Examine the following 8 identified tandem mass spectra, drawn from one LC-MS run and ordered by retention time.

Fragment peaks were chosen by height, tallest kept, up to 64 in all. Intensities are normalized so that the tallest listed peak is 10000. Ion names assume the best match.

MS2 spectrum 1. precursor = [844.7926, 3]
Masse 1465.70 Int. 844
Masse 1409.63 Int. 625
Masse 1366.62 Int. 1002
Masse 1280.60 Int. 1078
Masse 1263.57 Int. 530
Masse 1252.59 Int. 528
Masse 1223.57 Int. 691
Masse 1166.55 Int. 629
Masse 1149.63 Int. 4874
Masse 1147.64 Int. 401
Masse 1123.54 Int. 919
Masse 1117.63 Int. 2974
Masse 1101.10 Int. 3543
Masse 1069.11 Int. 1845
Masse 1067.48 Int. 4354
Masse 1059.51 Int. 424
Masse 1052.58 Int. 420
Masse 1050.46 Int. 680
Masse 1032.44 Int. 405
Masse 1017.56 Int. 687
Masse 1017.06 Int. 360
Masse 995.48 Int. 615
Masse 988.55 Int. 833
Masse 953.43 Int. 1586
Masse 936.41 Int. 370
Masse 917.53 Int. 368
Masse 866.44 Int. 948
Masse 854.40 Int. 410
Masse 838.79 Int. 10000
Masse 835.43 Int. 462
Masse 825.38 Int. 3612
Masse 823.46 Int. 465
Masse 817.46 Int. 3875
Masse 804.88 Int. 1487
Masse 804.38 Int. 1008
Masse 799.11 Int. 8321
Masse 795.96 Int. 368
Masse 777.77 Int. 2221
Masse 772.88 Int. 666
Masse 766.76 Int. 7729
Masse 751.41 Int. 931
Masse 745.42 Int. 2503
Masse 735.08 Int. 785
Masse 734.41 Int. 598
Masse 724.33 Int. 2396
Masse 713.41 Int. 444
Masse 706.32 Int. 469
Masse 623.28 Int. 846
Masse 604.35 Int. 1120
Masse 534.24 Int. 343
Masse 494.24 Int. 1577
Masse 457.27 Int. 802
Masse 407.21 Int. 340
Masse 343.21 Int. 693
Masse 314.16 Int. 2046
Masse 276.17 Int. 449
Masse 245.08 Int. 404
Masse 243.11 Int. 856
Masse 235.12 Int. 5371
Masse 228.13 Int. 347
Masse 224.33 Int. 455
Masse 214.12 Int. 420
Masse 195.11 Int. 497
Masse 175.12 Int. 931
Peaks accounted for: y1 (175.12); b2 (235.12); b3-H2O (314.16); y22+++ (734.41); y23+++ (766.76); y24+++ (799.11); precursor-CH4SO+++ (823.46); precursor-H2O+++ (838.79); y19++ (988.55); y20++ (1017.06); y20++ isotope (1017.56); y21++ (1052.58); y22-CH4SO++ (1069.11); y22++ (1101.10); y23-CH4SO++ (1117.63); y23++ (1149.63)
Best match: HPPPAGPPPVIGAPM[+15.9949]GPPPPLPNRR (confidence 90%)
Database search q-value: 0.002
Likely also present: KTQVFFDEQEGGVNQTTESMTR (3+, m/z 844.73): y2 (276.17); y3 (407.21); y4 (494.24); b5 (604.35); y5 (623.28); y6 (724.33); b6 (751.41); y7 (825.38); b7 (866.44); y8 (953.43); b8 (995.48); y9 (1067.48); b9 (1123.54); y10 (1166.55); y11 (1223.57); b10 (1252.59); y12 (1280.60); b12 (1366.62); y13 (1409.63); b13 (1465.70)

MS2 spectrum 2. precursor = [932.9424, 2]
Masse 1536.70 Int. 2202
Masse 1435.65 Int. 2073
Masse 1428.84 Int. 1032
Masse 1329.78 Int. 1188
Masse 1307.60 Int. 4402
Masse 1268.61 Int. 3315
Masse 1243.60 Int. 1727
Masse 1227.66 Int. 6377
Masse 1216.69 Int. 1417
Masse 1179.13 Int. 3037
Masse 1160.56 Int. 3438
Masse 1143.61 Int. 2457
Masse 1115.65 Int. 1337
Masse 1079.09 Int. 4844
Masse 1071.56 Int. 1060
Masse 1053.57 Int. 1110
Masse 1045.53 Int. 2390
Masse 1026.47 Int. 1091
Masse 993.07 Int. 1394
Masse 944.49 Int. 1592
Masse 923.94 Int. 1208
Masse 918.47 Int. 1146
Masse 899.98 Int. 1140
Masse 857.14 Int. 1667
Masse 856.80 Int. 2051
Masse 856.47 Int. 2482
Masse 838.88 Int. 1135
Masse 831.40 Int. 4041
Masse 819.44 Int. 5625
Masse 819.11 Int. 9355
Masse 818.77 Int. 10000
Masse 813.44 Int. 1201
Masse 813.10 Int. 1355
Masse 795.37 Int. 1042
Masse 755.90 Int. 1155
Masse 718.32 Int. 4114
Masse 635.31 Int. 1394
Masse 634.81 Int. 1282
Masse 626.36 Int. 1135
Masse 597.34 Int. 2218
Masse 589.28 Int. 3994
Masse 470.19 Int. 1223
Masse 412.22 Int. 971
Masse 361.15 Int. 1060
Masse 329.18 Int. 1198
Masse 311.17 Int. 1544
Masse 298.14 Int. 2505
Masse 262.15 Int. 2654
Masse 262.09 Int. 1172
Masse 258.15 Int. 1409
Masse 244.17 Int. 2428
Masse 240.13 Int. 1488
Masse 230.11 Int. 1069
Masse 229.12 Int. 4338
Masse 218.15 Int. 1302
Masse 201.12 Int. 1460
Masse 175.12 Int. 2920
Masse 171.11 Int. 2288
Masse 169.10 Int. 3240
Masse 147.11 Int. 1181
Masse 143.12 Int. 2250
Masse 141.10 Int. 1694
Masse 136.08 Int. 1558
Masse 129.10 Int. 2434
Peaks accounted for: a2 (143.12); b2 (171.11); y1 (175.12); b3-H2O (240.13); b3 (258.15); y2 (262.15); b4-H2O (311.17); b4 (329.18); b5-H2O (412.22); y4 (589.28); y5 (718.32); y13-H2O++ (795.37); y6 (831.40); y14-H2O++ (838.88); precursor-H2O++ (923.94); y7 (944.49); y8 (1045.53); y9 (1160.56); y10-CH4SO (1243.60); y10 (1307.60); y11 (1435.65); y12 (1536.70)
Best match: AVSATQM[+15.9949]DTLLEC[+125.0477]VSR (confidence 99%)
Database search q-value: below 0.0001

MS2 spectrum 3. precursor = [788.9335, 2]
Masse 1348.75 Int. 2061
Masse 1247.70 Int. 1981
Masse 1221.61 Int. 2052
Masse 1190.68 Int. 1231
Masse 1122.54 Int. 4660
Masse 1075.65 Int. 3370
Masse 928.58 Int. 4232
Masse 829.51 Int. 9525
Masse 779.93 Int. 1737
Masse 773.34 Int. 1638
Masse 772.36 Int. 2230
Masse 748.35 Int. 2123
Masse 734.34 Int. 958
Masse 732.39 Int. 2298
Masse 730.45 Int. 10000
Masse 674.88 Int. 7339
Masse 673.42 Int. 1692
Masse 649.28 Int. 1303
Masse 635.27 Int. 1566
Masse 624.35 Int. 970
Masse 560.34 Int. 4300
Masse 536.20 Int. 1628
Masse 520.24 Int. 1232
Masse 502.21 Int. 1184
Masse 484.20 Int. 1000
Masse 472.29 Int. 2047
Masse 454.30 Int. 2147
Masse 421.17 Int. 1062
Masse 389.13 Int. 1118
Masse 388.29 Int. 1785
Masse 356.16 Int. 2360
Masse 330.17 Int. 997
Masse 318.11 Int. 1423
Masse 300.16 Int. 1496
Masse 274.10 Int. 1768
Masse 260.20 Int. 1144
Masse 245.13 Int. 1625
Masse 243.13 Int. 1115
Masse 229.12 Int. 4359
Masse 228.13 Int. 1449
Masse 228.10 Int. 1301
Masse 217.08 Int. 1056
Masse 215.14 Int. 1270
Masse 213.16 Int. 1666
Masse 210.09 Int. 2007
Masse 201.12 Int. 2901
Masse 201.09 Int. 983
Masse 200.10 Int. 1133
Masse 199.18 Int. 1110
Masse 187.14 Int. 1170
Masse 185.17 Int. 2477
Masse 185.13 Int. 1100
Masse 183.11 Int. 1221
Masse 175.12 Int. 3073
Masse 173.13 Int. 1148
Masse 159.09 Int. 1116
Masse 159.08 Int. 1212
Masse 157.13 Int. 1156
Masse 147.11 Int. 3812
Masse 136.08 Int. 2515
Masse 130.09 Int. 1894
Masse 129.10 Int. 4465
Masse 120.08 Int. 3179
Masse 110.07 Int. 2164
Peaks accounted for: imm. F (120.08); y1-H2O (129.10); y1-NH3 (130.09); y1 (147.11); int TG (159.08); a2 (201.12); int DT (217.08); int GIG (228.13); b2 (229.12); y2 (260.20); int DTG (274.10); b3 (330.17); y3 (388.29); int DTGD (389.13); int TGDF (421.17); b5-H2O (484.20); b5 (502.21); y5 (560.34); y12++ (624.35); b6 (649.28); y6 (673.42); y13++ (674.88); y7 (730.45); y14++ (732.39); b7 (748.35); precursor-H2O++ (779.93); y8 (829.51); y9 (928.58); y10 (1075.65); y11 (1190.68); y12 (1247.70); y13 (1348.75)
Best match: IDTGDFVVGIGDKLK (confidence 99%)
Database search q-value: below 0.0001

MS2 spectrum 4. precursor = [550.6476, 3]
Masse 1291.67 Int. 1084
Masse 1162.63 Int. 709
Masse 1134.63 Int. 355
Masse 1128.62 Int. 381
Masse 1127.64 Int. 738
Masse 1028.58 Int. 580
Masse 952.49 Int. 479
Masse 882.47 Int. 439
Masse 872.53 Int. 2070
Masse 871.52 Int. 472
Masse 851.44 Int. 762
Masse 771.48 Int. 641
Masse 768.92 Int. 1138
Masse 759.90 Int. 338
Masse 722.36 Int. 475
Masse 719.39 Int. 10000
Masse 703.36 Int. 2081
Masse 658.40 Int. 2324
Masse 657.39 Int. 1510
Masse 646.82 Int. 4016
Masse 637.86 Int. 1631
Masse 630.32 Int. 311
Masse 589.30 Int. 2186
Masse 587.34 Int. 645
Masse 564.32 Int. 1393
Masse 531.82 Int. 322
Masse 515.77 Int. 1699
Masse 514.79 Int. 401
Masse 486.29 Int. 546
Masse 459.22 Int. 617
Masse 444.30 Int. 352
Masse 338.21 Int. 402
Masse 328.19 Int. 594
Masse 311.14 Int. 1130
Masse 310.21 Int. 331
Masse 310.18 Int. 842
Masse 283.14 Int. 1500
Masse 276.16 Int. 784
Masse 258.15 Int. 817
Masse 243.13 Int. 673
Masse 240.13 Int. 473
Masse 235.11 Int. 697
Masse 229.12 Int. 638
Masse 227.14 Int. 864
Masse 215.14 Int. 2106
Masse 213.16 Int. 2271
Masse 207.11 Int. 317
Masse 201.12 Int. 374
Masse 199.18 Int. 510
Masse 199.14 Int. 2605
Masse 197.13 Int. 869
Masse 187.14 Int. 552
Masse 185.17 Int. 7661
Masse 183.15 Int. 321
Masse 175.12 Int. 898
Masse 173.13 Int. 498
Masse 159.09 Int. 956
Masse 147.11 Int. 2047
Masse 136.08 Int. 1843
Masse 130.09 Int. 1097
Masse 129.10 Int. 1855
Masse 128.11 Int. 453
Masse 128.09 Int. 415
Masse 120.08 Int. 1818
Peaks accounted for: imm. F (120.08); y1-H2O (129.10); y1-NH3 (130.09); imm. Y (136.08); y1 (147.11); a2 (185.17); b2 (213.16); int LE-CO (215.14); int LE (243.13); y2-H2O (258.15); y2 (276.16); int YF-CO (283.14); int YF (311.14); y4 (486.29); y9++ (514.79); y10++ (564.32); y5 (587.34); y11++ (637.86); y12++ (719.39); y13++ (768.92); y9 (1028.58); y10 (1127.64)
Best match: LVYFVGLRDTPLEK (confidence 99%)
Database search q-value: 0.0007

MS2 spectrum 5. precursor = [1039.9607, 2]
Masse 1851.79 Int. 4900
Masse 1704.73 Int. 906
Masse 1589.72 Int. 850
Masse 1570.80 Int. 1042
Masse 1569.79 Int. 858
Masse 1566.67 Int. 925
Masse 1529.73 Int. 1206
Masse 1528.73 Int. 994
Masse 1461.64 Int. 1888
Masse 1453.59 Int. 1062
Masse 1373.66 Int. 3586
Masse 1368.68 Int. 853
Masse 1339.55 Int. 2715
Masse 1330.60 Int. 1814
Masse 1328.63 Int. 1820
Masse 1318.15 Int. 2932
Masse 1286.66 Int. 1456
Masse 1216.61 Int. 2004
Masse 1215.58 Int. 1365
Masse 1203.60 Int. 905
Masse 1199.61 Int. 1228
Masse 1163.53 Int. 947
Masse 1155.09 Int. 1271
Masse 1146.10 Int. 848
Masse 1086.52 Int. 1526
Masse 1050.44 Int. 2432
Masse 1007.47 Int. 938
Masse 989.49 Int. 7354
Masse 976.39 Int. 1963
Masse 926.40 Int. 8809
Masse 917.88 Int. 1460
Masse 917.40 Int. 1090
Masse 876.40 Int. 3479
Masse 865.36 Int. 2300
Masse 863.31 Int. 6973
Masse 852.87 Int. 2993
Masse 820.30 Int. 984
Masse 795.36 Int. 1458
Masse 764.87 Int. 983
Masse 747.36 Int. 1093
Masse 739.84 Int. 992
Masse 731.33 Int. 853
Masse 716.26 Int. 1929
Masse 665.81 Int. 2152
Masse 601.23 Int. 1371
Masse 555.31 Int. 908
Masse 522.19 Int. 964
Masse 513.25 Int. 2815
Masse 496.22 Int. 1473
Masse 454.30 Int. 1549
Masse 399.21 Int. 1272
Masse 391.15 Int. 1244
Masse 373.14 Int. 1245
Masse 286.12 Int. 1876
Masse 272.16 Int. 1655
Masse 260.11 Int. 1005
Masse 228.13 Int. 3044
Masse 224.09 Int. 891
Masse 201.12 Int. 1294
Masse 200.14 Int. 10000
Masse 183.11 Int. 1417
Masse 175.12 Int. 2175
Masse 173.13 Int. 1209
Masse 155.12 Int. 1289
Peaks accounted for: a2 (200.14); b2 (228.13); int MQ (260.11); int PGM (286.12); y3-H2O (373.14); y3 (391.15); int IPGM (399.21); b5-NH3 (496.22); b5 (513.25); y4 (522.19); int PEDMQ (601.23); int PEDMQD (716.26); y7 (863.31); y16-H2O++ (917.40); y16-NH3++ (917.88); y16++ (926.40); y8 (976.39); b11 (1216.61); y11 (1339.55); y12 (1453.59); y13 (1566.67); y16 (1851.79)
Best match: NIPGMLNPHELPEDMQDE (confidence 90%)
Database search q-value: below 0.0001

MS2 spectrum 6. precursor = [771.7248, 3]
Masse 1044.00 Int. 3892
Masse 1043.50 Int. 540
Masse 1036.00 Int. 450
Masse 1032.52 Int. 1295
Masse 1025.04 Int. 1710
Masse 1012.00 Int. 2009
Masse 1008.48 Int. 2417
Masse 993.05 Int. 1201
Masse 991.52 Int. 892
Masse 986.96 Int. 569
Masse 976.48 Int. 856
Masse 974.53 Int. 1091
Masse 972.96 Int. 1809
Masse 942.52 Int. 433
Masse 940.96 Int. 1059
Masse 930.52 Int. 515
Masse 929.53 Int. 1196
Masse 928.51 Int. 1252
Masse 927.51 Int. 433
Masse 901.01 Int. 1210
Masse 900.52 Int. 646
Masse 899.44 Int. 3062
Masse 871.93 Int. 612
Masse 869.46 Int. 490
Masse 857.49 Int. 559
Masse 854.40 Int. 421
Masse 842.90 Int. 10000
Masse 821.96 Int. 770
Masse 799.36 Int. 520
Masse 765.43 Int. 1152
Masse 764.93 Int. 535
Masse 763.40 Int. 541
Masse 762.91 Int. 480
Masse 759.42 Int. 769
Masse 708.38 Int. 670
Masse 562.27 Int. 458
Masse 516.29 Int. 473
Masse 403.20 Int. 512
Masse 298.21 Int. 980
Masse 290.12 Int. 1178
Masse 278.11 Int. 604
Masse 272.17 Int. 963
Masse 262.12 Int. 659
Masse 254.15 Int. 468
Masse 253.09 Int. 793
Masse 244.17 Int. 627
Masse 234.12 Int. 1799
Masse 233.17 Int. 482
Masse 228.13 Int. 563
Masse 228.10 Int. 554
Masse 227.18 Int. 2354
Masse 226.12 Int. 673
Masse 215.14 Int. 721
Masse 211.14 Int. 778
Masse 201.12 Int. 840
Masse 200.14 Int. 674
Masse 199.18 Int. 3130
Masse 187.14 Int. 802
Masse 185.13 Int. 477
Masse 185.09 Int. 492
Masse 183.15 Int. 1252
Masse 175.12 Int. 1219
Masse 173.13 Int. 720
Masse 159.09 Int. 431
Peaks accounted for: int LS-CO (173.13); y1 (175.12); int LP-CO (183.15); int LA (185.13); a2 (199.18); int LS (201.12); int LP (211.14); b2 (227.18); int AAM[+15.9949] (290.12); b3 (298.21); int LAAM[+15.9949] (403.20); b5 (516.29); y13++ (842.90); y14++ (899.44); y15-CH4SO++ (940.96); y15++ (972.96); y16-CH4SO++ (976.48); y16++ (1008.48); y17-CH4SO++ (1012.00); y17++ (1044.00)
Best match: LLAAM[+15.9949]LPC[+125.0477]EAQLSLEERER (confidence 90%)
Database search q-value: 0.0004

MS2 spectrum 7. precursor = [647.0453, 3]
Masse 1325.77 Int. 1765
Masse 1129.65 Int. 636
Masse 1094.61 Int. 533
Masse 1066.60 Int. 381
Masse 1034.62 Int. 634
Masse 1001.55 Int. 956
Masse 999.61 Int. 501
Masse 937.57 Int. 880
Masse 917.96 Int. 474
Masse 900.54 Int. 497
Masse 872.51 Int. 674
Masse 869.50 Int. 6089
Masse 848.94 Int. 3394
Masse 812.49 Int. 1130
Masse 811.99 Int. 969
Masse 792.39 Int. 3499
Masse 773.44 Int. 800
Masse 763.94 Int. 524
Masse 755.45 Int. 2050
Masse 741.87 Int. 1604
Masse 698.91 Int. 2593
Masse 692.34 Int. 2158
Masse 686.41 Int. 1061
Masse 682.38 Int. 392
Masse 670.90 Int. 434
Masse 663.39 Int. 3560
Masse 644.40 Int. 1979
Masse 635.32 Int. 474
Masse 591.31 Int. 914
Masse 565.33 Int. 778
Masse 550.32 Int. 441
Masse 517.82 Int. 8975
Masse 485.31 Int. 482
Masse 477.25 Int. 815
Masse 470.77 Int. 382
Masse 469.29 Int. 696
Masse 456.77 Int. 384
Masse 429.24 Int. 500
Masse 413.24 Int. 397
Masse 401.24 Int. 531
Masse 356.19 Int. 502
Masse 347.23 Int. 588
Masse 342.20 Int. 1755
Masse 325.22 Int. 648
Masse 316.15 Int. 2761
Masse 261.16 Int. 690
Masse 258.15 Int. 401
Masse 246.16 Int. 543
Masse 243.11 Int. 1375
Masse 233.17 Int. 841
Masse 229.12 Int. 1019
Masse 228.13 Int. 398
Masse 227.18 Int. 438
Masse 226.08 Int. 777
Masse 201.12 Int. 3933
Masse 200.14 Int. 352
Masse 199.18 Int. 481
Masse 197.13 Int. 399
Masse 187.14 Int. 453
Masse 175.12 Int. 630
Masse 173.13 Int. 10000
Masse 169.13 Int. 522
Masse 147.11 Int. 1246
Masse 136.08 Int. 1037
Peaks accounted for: y1 (147.11); int PV-CO (169.13); a2 (173.13); int PV (197.13); int IL-CO (199.18); b2 (201.12); int IL (227.18); int DI (229.12); int KE (258.15); b3 (316.15); int PVK (325.22); int DIL (342.20); y3 (347.23); a4 (401.24); int DILA (413.24); b4 (429.24); b9++ (469.29); y10++ (565.33); y6 (644.40); y12++ (663.39); int PVKEVE (682.38); y13++ (698.91); y14++ (755.45); y7 (773.44); y15++ (811.99); y15++ isotope (812.49); y16++ (869.50); y8 (872.51); b9 (937.57); y9 (1001.55); y10 (1129.65); y12 (1325.77)
Best match: TVDILAPVKEVEPSLSIK with an M+1 precursor (confidence 90%)

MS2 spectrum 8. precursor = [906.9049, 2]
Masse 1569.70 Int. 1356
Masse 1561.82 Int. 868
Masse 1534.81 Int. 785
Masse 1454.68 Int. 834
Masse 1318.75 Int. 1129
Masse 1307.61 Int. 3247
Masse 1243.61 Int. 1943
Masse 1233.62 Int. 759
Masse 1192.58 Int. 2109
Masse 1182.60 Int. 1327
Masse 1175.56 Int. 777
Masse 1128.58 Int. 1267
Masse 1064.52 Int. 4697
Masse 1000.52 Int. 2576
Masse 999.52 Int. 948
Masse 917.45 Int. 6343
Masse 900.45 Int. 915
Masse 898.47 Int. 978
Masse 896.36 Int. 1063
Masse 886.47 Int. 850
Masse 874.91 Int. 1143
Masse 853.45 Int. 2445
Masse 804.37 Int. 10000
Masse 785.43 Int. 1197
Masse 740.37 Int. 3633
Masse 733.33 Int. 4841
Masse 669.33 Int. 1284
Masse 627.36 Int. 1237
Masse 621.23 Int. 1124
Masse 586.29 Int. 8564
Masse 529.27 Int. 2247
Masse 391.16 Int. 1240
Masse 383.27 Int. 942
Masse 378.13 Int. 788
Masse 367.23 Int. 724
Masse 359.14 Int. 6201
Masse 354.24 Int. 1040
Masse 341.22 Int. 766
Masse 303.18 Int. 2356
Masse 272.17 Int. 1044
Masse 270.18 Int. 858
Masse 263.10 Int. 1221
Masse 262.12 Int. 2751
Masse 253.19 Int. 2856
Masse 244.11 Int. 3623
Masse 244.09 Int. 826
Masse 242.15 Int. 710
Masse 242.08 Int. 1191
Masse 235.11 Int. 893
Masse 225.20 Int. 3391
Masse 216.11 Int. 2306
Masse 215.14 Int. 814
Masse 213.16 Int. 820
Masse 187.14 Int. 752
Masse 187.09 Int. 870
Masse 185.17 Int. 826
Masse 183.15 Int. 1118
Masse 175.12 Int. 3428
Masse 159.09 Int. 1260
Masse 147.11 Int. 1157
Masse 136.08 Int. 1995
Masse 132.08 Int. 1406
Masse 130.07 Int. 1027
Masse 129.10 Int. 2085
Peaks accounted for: imm. W (159.09); y1 (175.12); a2 (216.11); int DF-CO (235.11); int DQ (244.09); b2 (244.11); int DF (263.10); y2 (303.18); b3 (359.14); int DFD (378.13); int FDQ (391.16); y4 (529.27); y5 (586.29); b5 (621.23); y6-CH4SO (669.33); y6 (733.33); y7-CH4SO (740.37); y7 (804.37); y8-CH4SO (853.45); precursor-CH4SO++ (874.91); b7 (896.36); y8 (917.45); y9-CH4SO (1000.52); y9 (1064.52); y10-CH4SO (1128.58); y10-NH3 (1175.56); y10 (1192.58); y11-CH4SO (1243.61); y11 (1307.61); y12 (1454.68); y13 (1569.70)
Best match: GWDFDQFLAM[+15.9949]GPEQR (confidence 99%)
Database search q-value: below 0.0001

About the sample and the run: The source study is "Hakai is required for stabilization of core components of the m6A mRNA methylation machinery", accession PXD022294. Sample: Drosophila melanogaster. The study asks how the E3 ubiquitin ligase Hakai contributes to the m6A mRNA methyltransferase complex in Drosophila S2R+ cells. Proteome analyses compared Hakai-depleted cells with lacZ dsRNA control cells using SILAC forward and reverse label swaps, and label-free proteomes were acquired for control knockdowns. Recorded for this sample: strain: S2R+; material: cells; genotype: control knockdown (lacZ dsRNA). Proteins were proteolysed with trypsin. Mass spectrometer Q Exactive Plus, fragmentation HCD.